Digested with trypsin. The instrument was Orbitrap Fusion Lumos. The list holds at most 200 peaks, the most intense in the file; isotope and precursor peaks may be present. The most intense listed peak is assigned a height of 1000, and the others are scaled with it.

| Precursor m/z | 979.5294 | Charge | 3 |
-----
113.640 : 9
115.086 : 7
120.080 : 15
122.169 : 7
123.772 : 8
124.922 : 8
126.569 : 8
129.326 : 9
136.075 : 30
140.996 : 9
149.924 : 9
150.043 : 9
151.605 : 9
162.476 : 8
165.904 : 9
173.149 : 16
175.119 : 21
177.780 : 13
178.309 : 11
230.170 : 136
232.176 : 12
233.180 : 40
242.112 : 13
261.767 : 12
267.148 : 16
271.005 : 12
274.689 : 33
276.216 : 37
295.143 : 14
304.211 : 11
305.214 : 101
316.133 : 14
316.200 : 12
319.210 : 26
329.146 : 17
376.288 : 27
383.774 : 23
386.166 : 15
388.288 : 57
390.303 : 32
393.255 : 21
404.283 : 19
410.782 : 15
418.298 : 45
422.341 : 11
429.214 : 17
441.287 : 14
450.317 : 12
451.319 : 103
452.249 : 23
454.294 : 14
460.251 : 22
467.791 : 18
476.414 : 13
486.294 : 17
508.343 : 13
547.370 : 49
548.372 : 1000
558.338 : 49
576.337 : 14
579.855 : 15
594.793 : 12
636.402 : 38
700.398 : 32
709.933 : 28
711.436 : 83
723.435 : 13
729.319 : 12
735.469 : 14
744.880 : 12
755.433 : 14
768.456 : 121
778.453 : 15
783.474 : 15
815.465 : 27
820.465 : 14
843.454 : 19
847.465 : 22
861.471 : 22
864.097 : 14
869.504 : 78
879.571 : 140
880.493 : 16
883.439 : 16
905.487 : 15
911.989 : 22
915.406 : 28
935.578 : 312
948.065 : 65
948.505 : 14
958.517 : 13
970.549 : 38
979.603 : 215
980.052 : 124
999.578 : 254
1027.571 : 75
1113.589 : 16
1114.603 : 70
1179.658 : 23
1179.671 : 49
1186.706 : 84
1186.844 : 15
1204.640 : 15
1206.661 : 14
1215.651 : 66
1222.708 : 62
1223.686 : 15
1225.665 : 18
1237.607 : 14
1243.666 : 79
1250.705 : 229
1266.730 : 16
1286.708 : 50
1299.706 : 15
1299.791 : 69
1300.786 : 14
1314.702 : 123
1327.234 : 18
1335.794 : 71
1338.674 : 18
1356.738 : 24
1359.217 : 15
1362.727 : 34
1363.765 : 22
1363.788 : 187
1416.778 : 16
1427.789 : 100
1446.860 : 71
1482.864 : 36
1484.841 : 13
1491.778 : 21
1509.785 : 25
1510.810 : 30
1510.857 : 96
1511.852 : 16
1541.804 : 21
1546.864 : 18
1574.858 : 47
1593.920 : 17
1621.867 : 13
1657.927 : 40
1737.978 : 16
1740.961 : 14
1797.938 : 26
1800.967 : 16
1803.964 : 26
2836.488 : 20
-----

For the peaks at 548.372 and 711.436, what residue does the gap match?
Between the peaks lies a gap of 163.064, matching tyrosine (Y), for which the residue mass is 163.063.

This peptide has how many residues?
Length: 18 residues.

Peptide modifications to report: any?
Yes. Modification list: a TMTpro tag on the N-terminus, oxidation on M1, a TMTpro tag on K2, oxidation on M5 and a TMTpro tag on K18.

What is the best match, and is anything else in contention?
* [+304.2071]-M[+15.9949]K[+304.2071]DPM[+15.9949]AIFFTSGTTGYPK[+304.2071] [very strong, 99%]

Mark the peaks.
[(120.080, "immonium F"), (136.075, "immonium Y"), (267.148, "int FF-28"), (274.689, "y(2)^2+"), (295.143, "int FF"), (305.214, "intact tag"), (316.133, "int PM[+15.9949]A"), (429.214, "int PM[+15.9949]AI"), (451.319, "y(1)"), (452.249, "b(1)"), (548.372, "y(2)"), (711.436, "y(3)"), (768.456, "y(4)"), (847.465, "y(13)^2+"), (861.471, "b(9)^2+"), (869.504, "y(5)"), (911.989, "b(10)^2+"), (935.578, "b(3)-64"), (970.549, "y(6)"), (999.578, "b(3)"), (1027.571, "y(7)"), (1114.603, "y(8)"), (1179.671, "b(5)-64"), (1215.651, "y(9)"), (1225.665, "b(5)-18"), (1243.666, "b(5)"), (1250.705, "b(6)-64"), (1286.708, "a(6)"), (1314.702, "b(6)"), (1362.727, "y(10)"), (1363.788, "b(7)-64"), (1427.789, "b(7)"), (1491.778, "y(11)-18"), (1509.785, "y(11)"), (1510.857, "b(8)-64"), (1511.852, "b(8)-64 13C"), (1546.864, "a(8)"), (1574.858, "b(8)"), (1657.927, "b(9)-64")]

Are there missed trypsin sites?
Uncut after K2; total 1.

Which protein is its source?
Acyl-coenzyme A synthetase ACSM1, mitochondrial (Acsm1, Q91VA0), residues 213 to 230.

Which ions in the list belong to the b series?
b1, b3, b5, b6, b7, b8, b9 and b10.